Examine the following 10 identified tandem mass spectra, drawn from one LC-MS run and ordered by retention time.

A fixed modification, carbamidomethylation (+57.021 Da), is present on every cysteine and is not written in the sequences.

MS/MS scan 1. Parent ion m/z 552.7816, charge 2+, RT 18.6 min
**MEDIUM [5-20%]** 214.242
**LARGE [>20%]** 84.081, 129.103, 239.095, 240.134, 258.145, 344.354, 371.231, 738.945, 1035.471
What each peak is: b2 +KE at 258.145, b3 +I at 371.231, y1-H2O at 129.103, b2-H2O at 240.134, immonium K-NH3 at 84.081
Likeliest peptide: KEISEQDQK
Probability: 90%
PTMs: none; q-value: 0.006; Protein's organism: Staphylococcus aureus; Residues whose order the peaks leave open: K1-E2, S4-K9

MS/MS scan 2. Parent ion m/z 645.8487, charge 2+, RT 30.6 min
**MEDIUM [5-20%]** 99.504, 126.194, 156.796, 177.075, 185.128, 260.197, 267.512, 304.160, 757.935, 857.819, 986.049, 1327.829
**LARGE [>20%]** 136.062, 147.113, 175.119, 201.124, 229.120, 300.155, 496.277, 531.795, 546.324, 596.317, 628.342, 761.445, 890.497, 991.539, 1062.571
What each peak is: y1 +K at 147.113, y2 +L at 260.197, y5 +GTQ at 546.324, y7 +SK at 761.445, y8 +E at 890.497, y9 +T at 991.539, y9^2 at 496.277, y10 +A at 1062.571, y10^2 at 531.795, y11^2 +E at 596.317, b2 +VE at 229.120, b3 +A at 300.155, a2 at 201.124
Likeliest peptide: VEATESKGTQLK
Probability: 99%
PTMs: none; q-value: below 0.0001; Residues whose order the peaks leave open: S6-K7, G8-Q10

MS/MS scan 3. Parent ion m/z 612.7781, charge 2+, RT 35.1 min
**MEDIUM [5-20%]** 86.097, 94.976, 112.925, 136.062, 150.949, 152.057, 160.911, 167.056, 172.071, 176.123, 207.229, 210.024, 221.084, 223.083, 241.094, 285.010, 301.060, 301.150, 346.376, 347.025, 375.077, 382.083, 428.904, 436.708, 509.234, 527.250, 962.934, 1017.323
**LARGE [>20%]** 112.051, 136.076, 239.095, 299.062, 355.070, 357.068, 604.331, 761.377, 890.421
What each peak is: y6 at 761.377, y7 +E at 890.421, y8^2 +Y at 527.250, b2 +GN at 172.071, y7-H2O^2 at 436.708, immonium Y at 136.076
Likeliest peptide: GNYEEAKREE
Probability: 90%
PTMs: none; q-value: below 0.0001; Protein's organism: Staphylococcus aureus; Residues whose order the peaks leave open: G1-N2, E5-E10

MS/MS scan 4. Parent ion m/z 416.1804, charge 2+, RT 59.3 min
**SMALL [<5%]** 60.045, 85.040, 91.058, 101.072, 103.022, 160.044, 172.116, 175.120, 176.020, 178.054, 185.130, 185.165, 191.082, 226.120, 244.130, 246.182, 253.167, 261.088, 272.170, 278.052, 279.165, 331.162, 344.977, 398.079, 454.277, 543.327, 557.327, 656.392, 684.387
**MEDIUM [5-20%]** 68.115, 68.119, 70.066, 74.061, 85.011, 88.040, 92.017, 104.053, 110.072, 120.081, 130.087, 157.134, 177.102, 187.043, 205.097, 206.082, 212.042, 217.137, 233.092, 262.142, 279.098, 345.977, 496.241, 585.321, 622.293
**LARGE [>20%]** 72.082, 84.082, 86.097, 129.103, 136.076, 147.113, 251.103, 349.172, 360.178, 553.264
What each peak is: y1 +K at 147.113, y2 +D at 262.142, y3 +S at 349.172, y4 +F at 496.241, y5 +G at 553.264, b2 +DY at 279.098, y1-H2O at 129.103, y1-NH3 at 130.087, y2-H2O at 244.130, y3-H2O at 331.162, b2-H2O at 261.088, a1 at 88.040, a2 at 251.103, internal GF-CO at 177.102, internal GF at 205.097, immonium S at 60.045, immonium K-NH3 at 84.082, immonium F at 120.081, immonium Y at 136.076
Likeliest peptide: DYGFSDK
Probability: 99%
PTMs: none; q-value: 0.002; Protein's organism: Staphylococcus aureus; Residues whose order the peaks leave open: D1-Y2

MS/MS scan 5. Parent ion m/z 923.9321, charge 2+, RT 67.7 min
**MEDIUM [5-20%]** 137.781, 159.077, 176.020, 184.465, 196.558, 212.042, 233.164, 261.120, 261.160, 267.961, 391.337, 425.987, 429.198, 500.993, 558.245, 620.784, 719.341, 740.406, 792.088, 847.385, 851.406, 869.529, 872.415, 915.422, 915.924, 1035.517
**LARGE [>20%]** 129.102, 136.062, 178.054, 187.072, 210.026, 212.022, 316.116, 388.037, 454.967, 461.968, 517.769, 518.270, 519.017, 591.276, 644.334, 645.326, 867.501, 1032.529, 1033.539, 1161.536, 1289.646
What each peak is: y2 +NQ at 261.120, y5 +KDS at 591.276, y6 +Q at 719.341, y7 +Q at 847.385, y9 +WQ at 1161.536, y10 +K at 1289.646, y10^2 at 645.326, b2 +DA at 187.072, b3 +E at 316.116, b4 +I at 429.198, b5 +E at 558.245, b7 +KW at 872.415, a2 at 159.077, p-NH3^2 at 915.422, p-NH3^2 M+1 at 915.924
Likeliest peptide: DAEIEKWQQQKDSNQ
Probability: 99%
PTMs: none; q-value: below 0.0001; Residues whose order the peaks leave open: D1-A2, K11-S13, N14-Q15

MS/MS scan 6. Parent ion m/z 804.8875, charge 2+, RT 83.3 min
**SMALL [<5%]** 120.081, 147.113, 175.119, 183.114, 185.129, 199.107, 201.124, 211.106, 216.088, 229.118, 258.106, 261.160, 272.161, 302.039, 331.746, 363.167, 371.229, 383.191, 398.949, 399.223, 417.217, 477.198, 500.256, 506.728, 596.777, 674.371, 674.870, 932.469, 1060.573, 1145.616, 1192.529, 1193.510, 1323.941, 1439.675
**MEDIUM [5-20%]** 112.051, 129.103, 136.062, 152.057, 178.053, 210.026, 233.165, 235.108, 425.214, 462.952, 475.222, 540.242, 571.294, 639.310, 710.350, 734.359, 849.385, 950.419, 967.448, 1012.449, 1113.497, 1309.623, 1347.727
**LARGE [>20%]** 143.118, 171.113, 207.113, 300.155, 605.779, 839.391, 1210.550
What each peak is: y1 +R at 175.119, y4 +SHT at 500.256, y5 +A at 571.294, y6 +Y at 734.359, y7 +D at 849.385, y8 +Y at 1012.449, y8^2 at 506.728, y9 +T at 1113.497, y10 +P at 1210.550, y10^2 at 605.779, y11 +V at 1309.623, b2 +AV at 171.113, b3 +E at 300.155, b4 +V at 399.223, y10-H2O at 1192.529, y10-H2O^2 at 596.777, a2 at 143.118, a3 at 272.161, a4 at 371.229, internal PT at 199.107, internal VE-CO at 201.124, internal YA-CO at 207.113, internal VE-H2O at 211.106, internal VE at 229.118, internal YA at 235.108, internal PTYD at 477.198
Likeliest peptide: AVEVPTYDYASHTR
Probability: 99%
PTMs: none; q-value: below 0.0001; Protein's organism: Staphylococcus aureus; Residues whose order the peaks leave open: A1-V2, S11-T13

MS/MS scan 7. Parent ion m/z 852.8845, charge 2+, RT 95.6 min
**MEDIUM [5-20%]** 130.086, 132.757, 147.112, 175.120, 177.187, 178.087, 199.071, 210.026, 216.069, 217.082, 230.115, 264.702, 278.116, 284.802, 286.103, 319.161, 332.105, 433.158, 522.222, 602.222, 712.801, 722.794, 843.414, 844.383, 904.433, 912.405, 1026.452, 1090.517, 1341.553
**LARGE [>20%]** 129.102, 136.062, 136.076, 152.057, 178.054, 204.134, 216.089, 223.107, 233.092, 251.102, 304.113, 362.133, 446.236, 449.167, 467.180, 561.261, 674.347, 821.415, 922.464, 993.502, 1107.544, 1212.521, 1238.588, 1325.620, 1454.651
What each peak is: y1 +K at 147.112, y2 +G at 204.134, y4 +NQ at 446.236, y5 +D at 561.261, y6 +L at 674.347, y7 +F at 821.415, y8 +T at 922.464, y9 +A at 993.502, y10 +N at 1107.544, y11 +M at 1238.588, y12 +S at 1325.620, y13 +E at 1454.651, b2 +YS at 251.102, b4 +ES at 467.180, y1-H2O at 129.102, y1-NH3 at 130.086, y10-NH3 at 1090.517, b2-H2O at 233.092, b3-H2O at 362.133, b4-H2O at 449.167, a2 at 223.107, internal SE-H2O at 199.071, internal SE at 217.082, internal SES-H2O at 286.103, internal SES at 304.113, immonium Y at 136.076
Likeliest peptide: YSESMNATFLDNQGK
Probability: 99%
PTMs: none; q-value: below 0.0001; Protein's organism: Staphylococcus aureus; Residues whose order the peaks leave open: Y1-S2, N12-Q13

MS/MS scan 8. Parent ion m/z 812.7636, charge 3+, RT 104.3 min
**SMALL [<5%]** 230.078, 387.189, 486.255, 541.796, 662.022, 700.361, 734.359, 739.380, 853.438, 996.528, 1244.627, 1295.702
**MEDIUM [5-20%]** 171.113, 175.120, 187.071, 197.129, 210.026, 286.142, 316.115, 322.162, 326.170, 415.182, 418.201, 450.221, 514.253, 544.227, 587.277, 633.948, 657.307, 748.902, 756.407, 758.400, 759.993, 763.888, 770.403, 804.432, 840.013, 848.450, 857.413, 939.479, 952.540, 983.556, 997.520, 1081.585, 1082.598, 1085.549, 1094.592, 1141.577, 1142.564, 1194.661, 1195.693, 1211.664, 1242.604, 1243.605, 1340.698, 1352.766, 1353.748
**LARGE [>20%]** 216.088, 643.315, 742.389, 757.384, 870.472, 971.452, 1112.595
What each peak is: y1 +R at 175.120, y4 +AGD at 418.201, y6 +PQ at 643.315, y6^2 at 322.162, y7 +V at 742.389, y8 +D at 857.413, y9 +N at 971.452, y11 +GI at 1141.577, y12 +T at 1242.604, b10 at 952.540, b11 +E at 1081.585, b12 +I at 1194.661, b13 +T at 1295.702, b14 +G at 1352.766, y14-NH3^2 at 734.359, internal PST at 286.142, internal PVE at 326.170
Likeliest peptide: IKTAGPSTPVEITGINDVPQAGDR
Probability: 90%
PTMs: none; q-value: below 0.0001; Protein's organism: Staphylococcus aureus; Residues whose order the peaks leave open: I1-V10, P19-Q20, A21-D23

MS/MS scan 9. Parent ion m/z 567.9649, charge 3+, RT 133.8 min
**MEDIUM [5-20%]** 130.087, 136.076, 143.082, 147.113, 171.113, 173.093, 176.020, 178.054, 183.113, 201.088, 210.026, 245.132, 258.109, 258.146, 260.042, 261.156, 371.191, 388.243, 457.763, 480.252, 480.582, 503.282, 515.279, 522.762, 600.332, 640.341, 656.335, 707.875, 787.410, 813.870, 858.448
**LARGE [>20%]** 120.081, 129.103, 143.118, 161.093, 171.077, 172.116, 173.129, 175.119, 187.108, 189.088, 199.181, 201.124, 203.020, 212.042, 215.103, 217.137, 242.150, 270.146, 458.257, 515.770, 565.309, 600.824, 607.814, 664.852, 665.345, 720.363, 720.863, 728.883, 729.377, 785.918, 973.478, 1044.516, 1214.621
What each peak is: y1 +K at 147.113, y2 +N at 261.156, y4 +EL at 503.282, y5 +H at 640.341, y6 +F at 787.410, y7 +A at 858.448, y8 +D at 973.478, y9 +A at 1044.516, y9^2 at 522.762, y11 +GL at 1214.621, y11^2 at 607.814, y13^2 +TV at 707.875, b2 +ST at 189.088, y1-H2O at 129.103, y1-NH3 at 130.087, b2-H2O at 171.077, b3-H2O at 270.146, b4-H2O at 371.191, a2 at 161.093, internal GLA at 242.150, internal ADA at 258.109, internal TVG at 258.146, immonium F at 120.081
Likeliest peptide: STVTVGLADAFHELNK
Probability: 99%
PTMs: none; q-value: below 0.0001; Protein's organism: Staphylococcus aureus; Residues whose order the peaks leave open: S1-T2, T4-V5, G6-L7, E13-L14

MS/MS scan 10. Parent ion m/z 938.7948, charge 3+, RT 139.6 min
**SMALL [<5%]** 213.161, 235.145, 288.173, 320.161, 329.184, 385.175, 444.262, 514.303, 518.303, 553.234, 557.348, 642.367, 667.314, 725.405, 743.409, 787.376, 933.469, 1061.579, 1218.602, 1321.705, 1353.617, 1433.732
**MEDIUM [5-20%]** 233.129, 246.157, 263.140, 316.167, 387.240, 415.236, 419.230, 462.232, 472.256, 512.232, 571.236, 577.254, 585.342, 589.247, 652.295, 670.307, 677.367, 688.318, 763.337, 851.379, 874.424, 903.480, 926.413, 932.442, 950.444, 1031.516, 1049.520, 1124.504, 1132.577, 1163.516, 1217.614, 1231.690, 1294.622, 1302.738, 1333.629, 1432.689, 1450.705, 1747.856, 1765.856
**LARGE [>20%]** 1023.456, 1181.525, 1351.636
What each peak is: y2 +AR at 246.157, y4 +SE at 462.232, y5 +D at 577.254, y6 +W at 763.337, y7 +Y at 926.413, y8 +P at 1023.456, y8^2 at 512.232, y9 +T at 1124.504, y10 +G at 1181.525, y11 +L at 1294.622, y12 +G at 1351.636, y13 +V at 1450.705, y16 +PAF at 1765.856, b6 at 589.247, b7 +V at 688.318, b8 +Y at 851.379, b9 +V at 950.444, b10 +V at 1049.520, b12 +PA at 1217.614, y10-H2O at 1163.516, y12-H2O at 1333.629, y12-H2O^2 at 667.314, y13-H2O at 1432.689, y16-H2O at 1747.856, y16-H2O^2 at 874.424, b4-H2O at 385.175, b6-H2O at 571.236, b7-H2O at 670.307, b9-H2O at 932.442, b10-H2O at 1031.516, internal VY-CO at 235.145, internal VY at 263.140, internal PAF at 316.167, internal GVY at 320.161, internal GLGT at 329.184, internal VPAF at 415.236, internal GVYV at 419.230, internal PAFVG at 472.256, internal PAFVGL at 585.342
Likeliest peptide: VDSTEGVYVVPAFVGLGTPYWDSEAR
Probability: 99%
PTMs: none; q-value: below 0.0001; Protein's organism: Staphylococcus aureus; Residues whose order the peaks leave open: V1-G6, P11-A12, S23-E24, A25-R26

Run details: The sample was obtained from Staphylococcus aureus. The sample: material: cytoplasmic proteins; method: label-free nanoLC-MS/MS. Peptides were produced with trypsin as the protease.